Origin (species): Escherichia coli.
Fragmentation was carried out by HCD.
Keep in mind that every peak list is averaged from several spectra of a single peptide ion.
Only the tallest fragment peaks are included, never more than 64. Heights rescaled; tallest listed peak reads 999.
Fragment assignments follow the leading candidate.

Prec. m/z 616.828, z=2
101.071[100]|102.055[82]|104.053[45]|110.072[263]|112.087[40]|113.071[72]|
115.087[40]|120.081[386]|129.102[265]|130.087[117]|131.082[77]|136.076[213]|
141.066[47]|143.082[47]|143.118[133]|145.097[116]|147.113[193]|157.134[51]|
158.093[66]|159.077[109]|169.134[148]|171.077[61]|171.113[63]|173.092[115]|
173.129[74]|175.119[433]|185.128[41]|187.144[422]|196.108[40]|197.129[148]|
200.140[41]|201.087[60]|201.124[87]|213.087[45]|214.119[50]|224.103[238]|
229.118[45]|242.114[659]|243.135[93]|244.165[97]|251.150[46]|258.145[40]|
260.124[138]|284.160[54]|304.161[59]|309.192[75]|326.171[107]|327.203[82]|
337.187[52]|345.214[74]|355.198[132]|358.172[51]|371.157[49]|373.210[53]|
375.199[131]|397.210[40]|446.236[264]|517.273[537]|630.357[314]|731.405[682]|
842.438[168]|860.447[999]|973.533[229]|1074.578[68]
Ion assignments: 175.119 is y1; 304.161 is y2; 375.199 is y3; 446.236 is y4; 517.273 is y5; 630.357 is y6; 731.405 is y7; 860.447 is y8; 973.533 is y9; 1074.578 is y10; 159.077 is b2; 260.124 is b3; 373.210 is b4; 158.093 is y1-17; 358.172 is y3-17; 842.438 is y8-18; 141.066 is b2-18; 242.114 is b3-18; 355.198 is b4-18; 131.082 is a2; 345.214 is a4; 115.087 is internal-AA-28; 143.082 is internal-AA; 157.134 is internal-LA-28; 173.092 is internal-AE-28; 185.128 is internal-LA; 201.087 is internal-AE; 214.119 is internal-AAA; 243.135 is internal-IE; 327.203 is internal-LAAA; 102.055 is Imm-E; 112.087 is Imm-R-17
Candidates:
* ASTIETLAAAER	high
Formula: C51H89N15O20
Monoisotopic mass: 1231.6408 Da
Cleavages seen: 10 of 11